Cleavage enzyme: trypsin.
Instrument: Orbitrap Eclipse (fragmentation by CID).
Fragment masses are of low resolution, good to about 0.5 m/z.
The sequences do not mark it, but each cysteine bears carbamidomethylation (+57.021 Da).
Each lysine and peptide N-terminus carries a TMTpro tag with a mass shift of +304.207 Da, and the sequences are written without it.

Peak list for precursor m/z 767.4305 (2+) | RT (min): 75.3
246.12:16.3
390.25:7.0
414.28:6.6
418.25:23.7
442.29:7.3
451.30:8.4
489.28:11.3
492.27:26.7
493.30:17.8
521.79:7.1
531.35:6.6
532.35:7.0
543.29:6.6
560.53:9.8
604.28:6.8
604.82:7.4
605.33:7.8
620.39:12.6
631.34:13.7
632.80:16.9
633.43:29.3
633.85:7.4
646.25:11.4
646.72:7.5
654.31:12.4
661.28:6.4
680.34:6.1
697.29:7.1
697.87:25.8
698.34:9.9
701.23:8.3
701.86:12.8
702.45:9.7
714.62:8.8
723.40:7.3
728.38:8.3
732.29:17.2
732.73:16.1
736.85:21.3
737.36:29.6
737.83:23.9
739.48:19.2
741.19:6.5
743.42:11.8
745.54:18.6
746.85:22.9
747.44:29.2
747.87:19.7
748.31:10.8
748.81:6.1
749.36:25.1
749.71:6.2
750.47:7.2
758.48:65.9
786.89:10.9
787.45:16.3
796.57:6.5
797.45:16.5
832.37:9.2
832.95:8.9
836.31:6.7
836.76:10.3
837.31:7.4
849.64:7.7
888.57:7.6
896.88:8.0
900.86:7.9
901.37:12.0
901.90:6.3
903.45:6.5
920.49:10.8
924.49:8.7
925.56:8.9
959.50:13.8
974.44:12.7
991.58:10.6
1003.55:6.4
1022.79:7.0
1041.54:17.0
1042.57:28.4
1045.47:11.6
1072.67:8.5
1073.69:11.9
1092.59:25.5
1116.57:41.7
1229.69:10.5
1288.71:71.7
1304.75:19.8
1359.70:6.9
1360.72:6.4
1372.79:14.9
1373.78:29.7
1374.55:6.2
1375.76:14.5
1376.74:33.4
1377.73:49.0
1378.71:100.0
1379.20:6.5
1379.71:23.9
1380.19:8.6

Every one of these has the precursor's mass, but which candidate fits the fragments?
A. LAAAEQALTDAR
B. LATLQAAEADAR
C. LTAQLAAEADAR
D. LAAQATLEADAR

A.

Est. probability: 99%
Peaks accounted for: y2 (246.12), a1 (390.25), b1 (418.25), b2 (489.28), a3 (532.35), b3 (560.53), b4 (631.34), y6 (646.25), precursor-H2O++ (758.48), b6 (888.57), y8 (903.45), b7 (959.50), y9 (974.44), y10 (1045.47), b8 (1072.67), y11 (1116.57), b10 (1288.71), b11 (1359.70), b11 13C (1360.72)